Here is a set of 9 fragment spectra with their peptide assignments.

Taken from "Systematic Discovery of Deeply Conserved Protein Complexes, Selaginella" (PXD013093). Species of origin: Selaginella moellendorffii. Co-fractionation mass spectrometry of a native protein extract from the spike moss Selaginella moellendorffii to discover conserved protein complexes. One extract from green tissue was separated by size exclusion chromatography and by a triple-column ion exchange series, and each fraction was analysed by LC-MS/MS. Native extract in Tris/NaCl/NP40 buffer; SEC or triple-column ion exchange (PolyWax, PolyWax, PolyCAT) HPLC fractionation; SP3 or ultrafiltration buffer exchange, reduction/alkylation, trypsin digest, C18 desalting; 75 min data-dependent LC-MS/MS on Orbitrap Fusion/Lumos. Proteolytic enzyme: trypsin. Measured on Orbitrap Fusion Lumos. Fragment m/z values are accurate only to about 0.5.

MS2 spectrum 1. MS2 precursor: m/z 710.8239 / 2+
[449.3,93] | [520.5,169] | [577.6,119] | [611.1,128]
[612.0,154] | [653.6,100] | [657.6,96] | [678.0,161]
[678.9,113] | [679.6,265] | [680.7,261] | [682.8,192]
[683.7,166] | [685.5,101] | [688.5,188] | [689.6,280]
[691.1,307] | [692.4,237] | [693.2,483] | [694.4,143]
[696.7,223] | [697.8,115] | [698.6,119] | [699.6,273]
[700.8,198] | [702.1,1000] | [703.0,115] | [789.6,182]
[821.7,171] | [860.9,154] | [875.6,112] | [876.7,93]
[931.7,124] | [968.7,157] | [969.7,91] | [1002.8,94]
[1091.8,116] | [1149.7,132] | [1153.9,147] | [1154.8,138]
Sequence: VVMSETDDNGTPR (0.90)
Intensity explained: 15%
Fragment ions:
612.0  y11²⁺
702.1  precursor-H2O²⁺

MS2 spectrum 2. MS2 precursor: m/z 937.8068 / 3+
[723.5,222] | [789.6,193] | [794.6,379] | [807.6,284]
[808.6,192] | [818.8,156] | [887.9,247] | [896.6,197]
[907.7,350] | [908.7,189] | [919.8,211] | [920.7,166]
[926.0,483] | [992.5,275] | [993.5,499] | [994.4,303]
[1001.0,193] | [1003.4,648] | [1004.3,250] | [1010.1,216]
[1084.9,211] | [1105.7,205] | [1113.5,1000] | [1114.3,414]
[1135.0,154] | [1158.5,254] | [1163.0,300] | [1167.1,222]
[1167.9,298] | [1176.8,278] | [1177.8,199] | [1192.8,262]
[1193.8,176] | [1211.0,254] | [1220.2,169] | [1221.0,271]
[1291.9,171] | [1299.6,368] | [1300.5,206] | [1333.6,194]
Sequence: VFGDSNLHTITMNFLTILAEDGQFK (0.90)
Intensity explained: 19%
Fragment ions:
723.5  y6
789.6  b14²⁺
794.6  y7
896.6  b16²⁺
907.7  y8
908.7  y8 isotope
1084.9  b10
1158.5  b21-H2O²⁺
1333.6  b24²⁺

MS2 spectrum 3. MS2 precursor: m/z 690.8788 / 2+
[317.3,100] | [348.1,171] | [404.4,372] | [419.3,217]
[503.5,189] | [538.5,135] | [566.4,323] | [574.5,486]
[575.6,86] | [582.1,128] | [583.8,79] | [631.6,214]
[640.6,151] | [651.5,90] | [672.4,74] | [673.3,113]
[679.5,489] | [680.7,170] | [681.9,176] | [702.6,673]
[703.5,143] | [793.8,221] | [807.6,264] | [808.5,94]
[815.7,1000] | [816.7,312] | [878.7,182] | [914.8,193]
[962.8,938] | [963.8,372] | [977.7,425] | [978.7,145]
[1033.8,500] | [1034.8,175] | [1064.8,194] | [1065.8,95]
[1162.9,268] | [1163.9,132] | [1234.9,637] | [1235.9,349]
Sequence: FAEAFIQAVSGLK (0.99)
Intensity explained: 88%
Fragment ions:
317.3  y3
404.4  y4
419.3  b4
503.5  y5
538.5  a5
566.4  b5
574.5  y6
575.6  y6 isotope
582.1  y11²⁺
679.5  b6
680.7  b6 isotope
681.9  precursor-H2O²⁺
702.6  y7
703.5  y7 isotope
807.6  b7
808.5  b7 isotope
815.7  y8
816.7  y8 isotope
878.7  b8
962.8  y9
963.8  y9 isotope
977.7  b9
978.7  b9 isotope
1033.8  y10
1034.8  y10 isotope
1064.8  b10
1065.8  b10 isotope
1162.9  y11
1163.9  y11 isotope
1234.9  b12
1235.9  b12 isotope

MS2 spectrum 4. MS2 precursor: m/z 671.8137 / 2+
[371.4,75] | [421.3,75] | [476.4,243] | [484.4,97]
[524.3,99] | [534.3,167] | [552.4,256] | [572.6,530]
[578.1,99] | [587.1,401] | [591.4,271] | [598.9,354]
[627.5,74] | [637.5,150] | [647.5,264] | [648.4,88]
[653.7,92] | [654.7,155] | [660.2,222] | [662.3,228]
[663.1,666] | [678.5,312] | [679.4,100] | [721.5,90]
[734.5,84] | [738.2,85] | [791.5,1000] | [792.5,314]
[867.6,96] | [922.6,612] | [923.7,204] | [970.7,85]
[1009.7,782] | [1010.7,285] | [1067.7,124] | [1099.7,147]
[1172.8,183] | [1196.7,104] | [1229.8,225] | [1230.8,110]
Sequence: IGYSMISDAEEK (0.99)
Intensity explained: 75%
Fragment ions:
421.3  b4
476.4  y4
524.3  a5
552.4  b5
578.1  y10-H2O²⁺
587.1  y10²⁺
591.4  y5
637.5  a6
647.5  b6-H2O
648.4  b6-H2O isotope
663.1  precursor-H2O²⁺
678.5  y6
679.4  y6 isotope
734.5  b7-H2O
791.5  y7
792.5  y7 isotope
867.6  b8
922.6  y8
923.7  y8 isotope
1009.7  y9
1010.7  y9 isotope
1067.7  b10
1172.8  y10
1196.7  b11
1229.8  y11
1230.8  y11 isotope

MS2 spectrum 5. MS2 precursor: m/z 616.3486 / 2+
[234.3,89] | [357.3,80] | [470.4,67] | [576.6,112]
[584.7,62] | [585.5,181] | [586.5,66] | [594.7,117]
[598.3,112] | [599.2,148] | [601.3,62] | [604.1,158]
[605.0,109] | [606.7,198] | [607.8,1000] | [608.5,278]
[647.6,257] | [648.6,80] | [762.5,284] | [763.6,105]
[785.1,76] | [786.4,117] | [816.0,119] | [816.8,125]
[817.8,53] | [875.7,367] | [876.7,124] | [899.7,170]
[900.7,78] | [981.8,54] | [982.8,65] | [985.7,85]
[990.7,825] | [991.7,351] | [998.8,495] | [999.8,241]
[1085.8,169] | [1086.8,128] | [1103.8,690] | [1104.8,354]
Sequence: KLDLDNSLVSK (0.99)
Intensity explained: 76%
Fragment ions:
234.3  y2
357.3  b3
470.4  b4
585.5  b5
586.5  b5 isotope
607.8  precursor-H2O²⁺
647.6  y6
648.6  y6 isotope
762.5  y7
763.6  y7 isotope
875.7  y8
876.7  y8 isotope
899.7  b8
900.7  b8 isotope
981.8  b9-NH3
990.7  y9
991.7  y9 isotope
998.8  b9
999.8  b9 isotope
1085.8  b10
1086.8  b10 isotope
1103.8  y10
1104.8  y10 isotope

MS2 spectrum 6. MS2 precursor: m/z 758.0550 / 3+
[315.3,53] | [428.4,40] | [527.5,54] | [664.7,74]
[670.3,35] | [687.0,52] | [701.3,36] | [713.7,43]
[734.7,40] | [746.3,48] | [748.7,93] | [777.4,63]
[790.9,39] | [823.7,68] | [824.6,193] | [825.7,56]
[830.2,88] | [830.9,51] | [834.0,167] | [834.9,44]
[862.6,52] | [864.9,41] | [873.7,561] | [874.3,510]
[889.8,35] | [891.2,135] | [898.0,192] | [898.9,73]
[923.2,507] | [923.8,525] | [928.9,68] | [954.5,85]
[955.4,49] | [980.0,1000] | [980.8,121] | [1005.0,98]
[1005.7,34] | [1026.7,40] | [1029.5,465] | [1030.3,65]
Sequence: TNVLVSEELEEAIFVEASHR (0.90)
Intensity explained: 47%
Fragment ions:
315.3  b3
428.4  b4
527.5  b5
701.3  y12²⁺
830.2  y14²⁺
873.7  y15²⁺
923.2  y16²⁺
980.0  y17²⁺
1029.5  y9 or y18²⁺

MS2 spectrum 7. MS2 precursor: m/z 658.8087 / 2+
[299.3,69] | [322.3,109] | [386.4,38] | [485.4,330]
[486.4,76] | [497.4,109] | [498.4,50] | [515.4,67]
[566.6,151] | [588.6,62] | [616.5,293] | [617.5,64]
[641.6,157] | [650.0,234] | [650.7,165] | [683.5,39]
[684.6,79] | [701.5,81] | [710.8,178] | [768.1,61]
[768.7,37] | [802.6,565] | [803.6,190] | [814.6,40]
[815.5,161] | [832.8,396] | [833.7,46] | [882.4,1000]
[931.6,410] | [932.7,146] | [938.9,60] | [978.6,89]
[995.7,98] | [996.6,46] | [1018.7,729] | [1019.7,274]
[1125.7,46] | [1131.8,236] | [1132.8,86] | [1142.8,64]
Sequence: ANLSEWMYFR (0.99)
Intensity explained: 69%
Fragment ions:
299.3  b3
322.3  y2
386.4  b4
485.4  y3
486.4  y3 isotope
497.4  b5-H2O
515.4  b5
566.6  y8²⁺
616.5  y4
617.5  y4 isotope
650.0  precursor-H2O²⁺
683.5  b6-H2O
684.6  b6-NH3
701.5  b6
802.6  y5
803.6  y5 isotope
814.6  b7-H2O
815.5  b7-NH3
931.6  y6
932.7  y6 isotope
978.6  b8-NH3
995.7  b8
996.6  b8 isotope
1018.7  y7
1019.7  y7 isotope
1125.7  b9-NH3
1131.8  y8
1132.8  y8 isotope
1142.8  b9

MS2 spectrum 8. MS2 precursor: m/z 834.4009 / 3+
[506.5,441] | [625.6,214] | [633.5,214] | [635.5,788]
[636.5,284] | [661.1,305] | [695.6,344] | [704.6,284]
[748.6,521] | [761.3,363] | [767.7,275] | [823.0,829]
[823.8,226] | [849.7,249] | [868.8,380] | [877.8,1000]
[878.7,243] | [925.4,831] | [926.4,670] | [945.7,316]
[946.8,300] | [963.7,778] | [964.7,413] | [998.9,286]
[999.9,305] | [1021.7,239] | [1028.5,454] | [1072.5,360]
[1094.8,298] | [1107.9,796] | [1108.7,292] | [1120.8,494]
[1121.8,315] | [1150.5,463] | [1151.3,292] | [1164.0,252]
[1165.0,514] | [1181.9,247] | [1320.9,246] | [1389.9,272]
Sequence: LADEGFTSEAVEASMNTIEFALR (0.90)
Intensity explained: 61%
Fragment ions:
506.5  y4
625.6  b12²⁺
633.5  b6
635.5  y5
636.5  y5 isotope
661.1  b13²⁺
695.6  b14-H2O²⁺
704.6  b14²⁺
748.6  y6
767.7  y14-H2O²⁺
849.7  y7
868.8  b17-H2O²⁺
877.8  b17²⁺
963.7  y8
964.7  y8 isotope
998.9  b19²⁺
1021.7  b10
1094.8  y9
1107.9  b21²⁺
1120.8  b11
1121.8  b11 isotope
1164.0  b22²⁺
1181.9  y10
1320.9  b13
1389.9  b14-H2O

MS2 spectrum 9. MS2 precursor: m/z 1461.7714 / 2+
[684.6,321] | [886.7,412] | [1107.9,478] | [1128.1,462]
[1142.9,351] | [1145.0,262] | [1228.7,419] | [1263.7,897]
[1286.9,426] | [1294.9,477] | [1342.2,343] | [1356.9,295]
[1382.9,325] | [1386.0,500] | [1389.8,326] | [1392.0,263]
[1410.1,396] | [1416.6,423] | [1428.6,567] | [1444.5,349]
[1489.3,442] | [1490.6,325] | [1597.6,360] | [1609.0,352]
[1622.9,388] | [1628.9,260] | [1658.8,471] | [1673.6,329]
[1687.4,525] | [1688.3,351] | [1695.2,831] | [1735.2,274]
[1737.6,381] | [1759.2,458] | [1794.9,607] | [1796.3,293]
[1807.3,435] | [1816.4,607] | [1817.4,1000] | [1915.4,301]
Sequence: DLYDSETALVGAFAGALTGALTTPLDVIK (0.90)
Intensity explained: 28%
Fragment ions:
684.6  y6
886.7  y8
1107.9  b10
1128.1  y11
1342.2  y13
1382.9  b13
1695.2  b17
1759.2  y18
1796.3  b18
1816.4  y19
1915.4  y20